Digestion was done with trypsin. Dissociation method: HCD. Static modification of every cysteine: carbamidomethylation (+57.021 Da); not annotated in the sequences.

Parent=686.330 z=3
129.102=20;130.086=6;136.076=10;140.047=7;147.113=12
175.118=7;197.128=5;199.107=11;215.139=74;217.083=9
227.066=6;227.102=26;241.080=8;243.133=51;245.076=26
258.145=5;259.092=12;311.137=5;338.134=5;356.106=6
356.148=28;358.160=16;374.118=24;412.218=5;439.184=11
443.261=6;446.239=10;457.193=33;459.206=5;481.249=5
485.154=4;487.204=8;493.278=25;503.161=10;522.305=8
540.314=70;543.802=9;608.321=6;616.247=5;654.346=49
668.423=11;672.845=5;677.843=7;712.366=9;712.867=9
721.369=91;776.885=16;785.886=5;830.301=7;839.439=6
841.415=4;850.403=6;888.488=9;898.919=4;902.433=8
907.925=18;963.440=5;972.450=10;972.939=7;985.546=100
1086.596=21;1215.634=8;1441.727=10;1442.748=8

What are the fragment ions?
y(1)-H2O (129.102), y(1)-NH3 (130.086), immonium Y (136.076), y(1) (147.113), int. TP (199.107), a(2) (215.139), int. ED-CO (217.083), int. ED-H2O (227.066), int. EP (227.102), int. EE-H2O (241.080), b(2) (243.133), int. ED (245.076), y(2)-NH3 (258.145), int. EE (259.092), int. EEP-H2O (338.134), int. EDE-H2O (356.106), int. EEP (356.148), b(3) (358.160), int. EDE (374.118), y(4) (443.261), int. PGYK (446.239), int. PEET (457.193), a(4) (459.206), b(4) (487.204), y(9)^2 (493.278), int. EDEE (503.161), y(5) (540.314), y(10)^2 (543.802), y(11)^2 (608.321), b(5) (616.247), y(12)^2 (672.845), y(13)-H2O^2 (712.366), y(13)-H2O^2 13C (712.867), y(13)^2 (721.369), y(14)-H2O^2 (776.885), y(14)^2 (785.886), y(15)-H2O^2 (841.415), y(15)^2 (850.403), y(8) (888.488), y(16)-H2O^2 (898.919), y(16)^2 (907.925), y(17)-H2O^2 (963.440), y(17)^2 (972.450), y(9) (985.546), y(10) (1086.596), y(11) (1215.634), y(13) (1441.727)

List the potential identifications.
1. IEDEEPEETPGYKPPAQK	99%

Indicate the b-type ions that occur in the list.
b2, b3, b4 and b5.

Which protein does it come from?
Rho GDP-dissociation inhibitor 3 (ARHGDIA, A0A2B4RP67), residues 29 to 46.